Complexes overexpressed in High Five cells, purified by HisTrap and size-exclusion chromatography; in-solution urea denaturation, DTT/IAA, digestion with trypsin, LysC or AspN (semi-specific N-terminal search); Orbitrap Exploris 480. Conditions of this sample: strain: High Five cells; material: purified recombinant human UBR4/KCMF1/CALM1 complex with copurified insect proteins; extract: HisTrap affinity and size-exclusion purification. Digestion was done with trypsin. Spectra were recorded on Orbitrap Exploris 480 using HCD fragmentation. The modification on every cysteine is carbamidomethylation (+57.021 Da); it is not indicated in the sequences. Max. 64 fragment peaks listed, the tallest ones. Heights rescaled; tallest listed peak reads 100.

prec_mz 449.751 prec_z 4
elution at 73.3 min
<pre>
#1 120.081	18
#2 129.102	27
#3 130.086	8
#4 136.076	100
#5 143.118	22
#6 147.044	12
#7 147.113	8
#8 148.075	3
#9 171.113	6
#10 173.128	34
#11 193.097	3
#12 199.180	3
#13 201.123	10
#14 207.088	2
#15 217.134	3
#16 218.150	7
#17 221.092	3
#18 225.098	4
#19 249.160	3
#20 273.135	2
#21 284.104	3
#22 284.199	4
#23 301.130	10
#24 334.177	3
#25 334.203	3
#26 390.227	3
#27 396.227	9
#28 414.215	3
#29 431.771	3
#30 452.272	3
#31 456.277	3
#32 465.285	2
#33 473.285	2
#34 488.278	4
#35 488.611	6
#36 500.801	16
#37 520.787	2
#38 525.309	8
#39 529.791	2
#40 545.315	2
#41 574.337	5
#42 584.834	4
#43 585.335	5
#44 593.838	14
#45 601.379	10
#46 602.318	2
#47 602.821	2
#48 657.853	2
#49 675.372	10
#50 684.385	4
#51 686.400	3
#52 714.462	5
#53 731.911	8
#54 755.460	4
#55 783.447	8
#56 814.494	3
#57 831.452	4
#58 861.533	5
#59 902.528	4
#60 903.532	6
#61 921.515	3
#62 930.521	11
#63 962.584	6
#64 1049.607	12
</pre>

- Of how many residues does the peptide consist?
  Number of residues: 16.

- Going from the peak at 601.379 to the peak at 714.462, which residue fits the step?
  The gap comes to 113.083. The residue that fits is leucine or isoleucine (L/I), residue mass 113.084.

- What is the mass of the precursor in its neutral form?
  Mass (neutral) 1794.975 Da, computed as (m/z − 1.00728) × 4.

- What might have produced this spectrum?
  YGLLYHSTFIGRAGLK
Estimated probability: 0.99
Alternatives: none found

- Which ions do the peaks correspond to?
  y1 at 147.113; y6 at 601.379; y7 at 714.462; y8 at 861.533; y9 at 962.584; y10 at 1049.607; y10^2 at 525.309; y11^2 at 593.838; y11^3 at 396.227; y12^2 at 675.372; y13^2 at 731.911; y13^3 at 488.278; b2 at 221.092; b3 at 334.177; y1-H2O at 129.102; y1-NH3 at 130.086; y9-NH3^2 at 473.285; y11-H2O^2 at 584.834; a2 at 193.097; int. GL-CO at 143.118; int. GL at 171.113; int. HS-H2O at 207.088; int. HS at 225.098; int. YH-CO at 273.135; int. GLL at 284.199; int. YH at 301.130; int. LYH at 414.215; imm F at 120.081; imm Y at 136.076; y13^3+i at 488.611; y11-H2O^2+i at 585.335

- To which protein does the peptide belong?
  Nucleolar protein 56 (LOC113494788, A0A7E5VL44), residues 350 to 365.

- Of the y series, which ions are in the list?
  y1, y6, y7, y8, y9, y10, y11, y12 and y13.

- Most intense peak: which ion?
  The peak at m/z 136.076 is imm Y: the immonium ion of tyrosine.